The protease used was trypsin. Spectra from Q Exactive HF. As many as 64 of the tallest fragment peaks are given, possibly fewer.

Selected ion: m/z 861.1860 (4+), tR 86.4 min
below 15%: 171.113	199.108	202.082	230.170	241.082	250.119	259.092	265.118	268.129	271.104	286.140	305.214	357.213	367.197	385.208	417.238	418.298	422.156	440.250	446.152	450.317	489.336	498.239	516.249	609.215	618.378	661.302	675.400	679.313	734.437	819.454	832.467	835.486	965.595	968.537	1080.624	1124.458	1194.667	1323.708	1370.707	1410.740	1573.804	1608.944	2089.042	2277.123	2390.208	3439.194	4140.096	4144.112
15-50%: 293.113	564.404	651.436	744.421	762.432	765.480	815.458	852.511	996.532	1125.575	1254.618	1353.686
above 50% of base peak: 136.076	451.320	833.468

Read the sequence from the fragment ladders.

The precursor appears at m/z 861.1860 with charge 4+; its neutral mass is 3440.715 Da.

y ladder, starting at 19.018 for water plus a proton, read from the C-terminus:
y1 451.320: +432.302 = K(+304.21)
y2 564.404: +113.084 = L/I
y3 651.436: +87.032 = S
y4 765.480: +114.044 = N
y5 852.511: +87.031 = S
y6 965.595: +113.084 = L/I
y7 1080.624: +115.029 = D
y8 1194.667: +114.043 = N
y9 1323.708: +129.041 = E
y10 1410.740: +87.032 = S
y11 1573.804: +163.064 = Y
y? 2089.042: +515.238 = a gap, not read here
Step from the final y ion to the whole peptide (MH+): 1352.68 = a gap, not read here

b ladder as read from the N-terminus, with a proton (1.007) as the base:
b1 418.298: +417.291 = L/I with the terminal +304.21
b2 489.336: +71.038 = A
b3 618.378: +129.042 = E
b4 675.400: +57.022 = G
b5 762.432: +87.032 = S
b6 833.468: +71.036 = A
b7 996.532: +163.064 = Y
b8 1125.575: +129.043 = E
b9 1254.618: +129.043 = E
b10 1353.686: +99.068 = V

So far the sequence reads [TMTpro]-LAEGSAYEEV[515.238]YSENDLSNSLK[TMTpro], with masses in place of the unread parts. Leu and Ile weigh the same, so both are written L.

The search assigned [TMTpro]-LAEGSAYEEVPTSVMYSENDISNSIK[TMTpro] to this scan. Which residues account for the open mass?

PTSVM accounts for the 515.238 gap (calc. 515.241).
Peptide mass: 3440.715 Da (calculated).

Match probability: 0.99
Peaks accounted for: 451.320 y1 | 564.404 y2 | 651.436 y3 | 765.480 y4 | 852.511 y5 | 965.595 y6 | 1080.624 y7 | 1194.667 y8 | 1323.708 y9 | 1410.740 y10 | 1573.804 y11 | 2089.042 y16 | 418.298 b1 | 489.336 b2 | 618.378 b3 | 675.400 b4 | 762.432 b5 | 833.468 b6 | 996.532 b7 | 1125.575 b8 | 1254.618 b9 | 1353.686 b10 | 835.486 y5-NH3 | 744.421 b5-H2O | 815.458 b6-H2O | 734.437 a5 | 968.537 a7 | 171.113 PT-CO internal | 199.108 PT internal | 202.082 SN internal | 241.082 EE-H2O internal | 259.092 EE internal | 265.118 YE-CO internal | 268.129 PTS-H2O internal | 286.140 PTS internal | 293.113 YE internal | 385.208 VPTS internal | 422.156 YEE internal | 446.152 SEND internal | 516.249 PTSVM internal | 679.313 PTSVMY internal | 136.076 imm(Y) | 305.214 intact tag